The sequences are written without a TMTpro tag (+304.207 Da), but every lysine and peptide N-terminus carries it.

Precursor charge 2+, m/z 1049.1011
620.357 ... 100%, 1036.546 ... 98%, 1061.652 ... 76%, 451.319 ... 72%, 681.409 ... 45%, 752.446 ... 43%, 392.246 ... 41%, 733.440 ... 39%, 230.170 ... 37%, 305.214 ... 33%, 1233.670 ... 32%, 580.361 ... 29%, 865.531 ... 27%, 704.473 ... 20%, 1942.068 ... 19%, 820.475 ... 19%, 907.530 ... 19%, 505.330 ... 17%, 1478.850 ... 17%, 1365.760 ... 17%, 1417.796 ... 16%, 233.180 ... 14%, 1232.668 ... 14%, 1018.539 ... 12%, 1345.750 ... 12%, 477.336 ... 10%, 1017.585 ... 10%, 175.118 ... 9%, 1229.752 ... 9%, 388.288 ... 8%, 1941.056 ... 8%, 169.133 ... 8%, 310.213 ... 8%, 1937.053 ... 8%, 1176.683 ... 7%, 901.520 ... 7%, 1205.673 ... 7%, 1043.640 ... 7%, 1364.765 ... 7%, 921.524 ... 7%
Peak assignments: 305.21 = cleaved tag | 310.21 = internal-PVL | 392.25 = b1 | 451.32 = y1 | 477.34 = a2 | 505.33 = b2 | 580.36 = y2 | 620.36 = b3 | 681.41 = y3 | 733.44 = b4 | 752.45 = y4 | 820.48 = b5 | 865.53 = y5 | 921.52 = b6 | 1018.54 = b7-H2O | 1036.55 = b7 | 1043.64 = y7-H2O | 1061.65 = y7 | 1176.68 = y8 | 1232.67 = b9 | 1345.75 = b10 | 1364.77 = y10
Putative IDs:
1. SLDLSTDPVLATEK, probability 99%
Chemical formula: C80[13C]14H159N17[15N]4O31
Error: +0.7 ppm
Share of listed intensity explained: 73%
Bonds covered: 12 of 13
Protein's organism: Mus musculus
Measured neutral mass: 2096.188 Da
Stretches of unproven order: P8-V9

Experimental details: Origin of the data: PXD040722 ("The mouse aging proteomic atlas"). This one is from Mus musculus. Sample details: strain: C57BL/6J; genotype: wild type; mixed in run: ages 6, 15, 24 and 30 months. The protease used was trypsin. These spectra were measured on Orbitrap Fusion Lumos.